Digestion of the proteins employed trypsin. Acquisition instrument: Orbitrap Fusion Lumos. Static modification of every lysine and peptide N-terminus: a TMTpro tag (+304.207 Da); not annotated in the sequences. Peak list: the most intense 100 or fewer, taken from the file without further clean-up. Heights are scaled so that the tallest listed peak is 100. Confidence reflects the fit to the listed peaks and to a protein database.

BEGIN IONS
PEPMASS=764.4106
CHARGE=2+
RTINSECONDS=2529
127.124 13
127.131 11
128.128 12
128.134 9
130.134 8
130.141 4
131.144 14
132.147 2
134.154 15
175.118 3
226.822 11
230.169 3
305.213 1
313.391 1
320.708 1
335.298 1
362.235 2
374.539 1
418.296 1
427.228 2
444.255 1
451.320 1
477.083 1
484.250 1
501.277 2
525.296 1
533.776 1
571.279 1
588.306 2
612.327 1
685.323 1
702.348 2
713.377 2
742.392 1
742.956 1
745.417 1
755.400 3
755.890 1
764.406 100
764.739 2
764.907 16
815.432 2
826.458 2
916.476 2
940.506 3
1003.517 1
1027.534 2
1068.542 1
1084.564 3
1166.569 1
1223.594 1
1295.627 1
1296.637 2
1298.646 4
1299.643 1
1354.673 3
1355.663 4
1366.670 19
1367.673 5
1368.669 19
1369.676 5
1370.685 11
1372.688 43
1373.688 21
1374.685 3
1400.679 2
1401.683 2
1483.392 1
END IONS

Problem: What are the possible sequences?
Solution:
1) GYSTLNSGPATR, 99%

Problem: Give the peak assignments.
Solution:
175.118: y1
444.255: y4
501.277: y5
588.306: y6
702.348: y7
815.432: y8
916.476: y9
1003.517: y10
1166.569: y11
362.235: b1
525.296: b2
612.327: b3
713.377: b4
826.458: b5
940.506: b6
1027.534: b7
1084.564: b8
427.228: y4-NH3
484.250: y5-NH3
571.279: y6-NH3
685.323: y7-NH3
755.400: precursor-H2O²⁺
755.890: precursor-NH3²⁺
764.406: precursor²⁺
305.213: tag ion
127.124: reporter
127.131: reporter
128.128: reporter
128.134: reporter
130.134: reporter
130.141: reporter
131.144: reporter
132.147: reporter
134.154: reporter
764.907: precursor²⁺+i